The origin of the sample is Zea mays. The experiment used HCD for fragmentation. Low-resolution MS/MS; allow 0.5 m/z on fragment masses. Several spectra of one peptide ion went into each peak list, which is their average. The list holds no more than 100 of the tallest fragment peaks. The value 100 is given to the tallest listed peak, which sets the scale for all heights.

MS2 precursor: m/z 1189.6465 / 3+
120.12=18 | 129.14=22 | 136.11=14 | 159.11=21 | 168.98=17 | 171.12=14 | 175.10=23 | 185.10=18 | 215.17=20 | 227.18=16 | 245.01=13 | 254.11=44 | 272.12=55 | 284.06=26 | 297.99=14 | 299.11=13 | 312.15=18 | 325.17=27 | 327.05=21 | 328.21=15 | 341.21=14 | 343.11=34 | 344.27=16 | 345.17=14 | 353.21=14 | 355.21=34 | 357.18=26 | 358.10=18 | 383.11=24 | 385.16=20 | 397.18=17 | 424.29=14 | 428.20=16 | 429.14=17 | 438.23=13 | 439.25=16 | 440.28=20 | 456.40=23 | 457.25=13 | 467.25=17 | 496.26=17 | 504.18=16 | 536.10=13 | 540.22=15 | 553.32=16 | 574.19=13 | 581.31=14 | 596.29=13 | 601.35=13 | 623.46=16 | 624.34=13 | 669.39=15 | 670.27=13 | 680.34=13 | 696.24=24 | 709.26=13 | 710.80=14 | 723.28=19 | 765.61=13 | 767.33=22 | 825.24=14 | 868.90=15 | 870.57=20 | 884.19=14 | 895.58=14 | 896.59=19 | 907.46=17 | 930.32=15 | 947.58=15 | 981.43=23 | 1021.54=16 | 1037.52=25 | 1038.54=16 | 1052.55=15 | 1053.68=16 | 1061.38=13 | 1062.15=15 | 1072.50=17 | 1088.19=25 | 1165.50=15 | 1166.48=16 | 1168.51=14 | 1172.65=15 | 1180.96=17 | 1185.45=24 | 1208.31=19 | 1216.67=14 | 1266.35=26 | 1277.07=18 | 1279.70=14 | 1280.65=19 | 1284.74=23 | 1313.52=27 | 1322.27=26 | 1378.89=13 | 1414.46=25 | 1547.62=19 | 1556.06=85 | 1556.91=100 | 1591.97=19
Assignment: LTGLAPADAILVASSILHMLN[+0.9840]LAN[+0.9840]LAEEVQIAHR
Posterior probability: 98%
Other possibilities: none
Chemical formula: C158H264N42O49S
Bond coverage: 17 of 33
From protein: Phosphoenolpyruvate carboxylase 1 (PEP1, P04711)
Species: Zea mays
Peak assignments:
175.10: y1 +R
312.15: y2 +H
383.11: y3 +A
496.26: y4 +I
723.28: y6 +VQ
981.43: y8 +EE
1052.55: y9 +A
1165.50: y10 +L
1280.65: y11 +N[+0.9840]
1037.52: y18^2
1216.67: y22^2
1266.35: y23^2 +V
1556.06: y29^2
1591.97: y30^2 +A
215.17: b2 +LT
272.12: b3 +G
385.16: b4 +L
553.32: b6 +AP
254.11: b3-H2O
438.23: b5-H2O
357.18: a4
428.20: a5
624.34: y5 or b7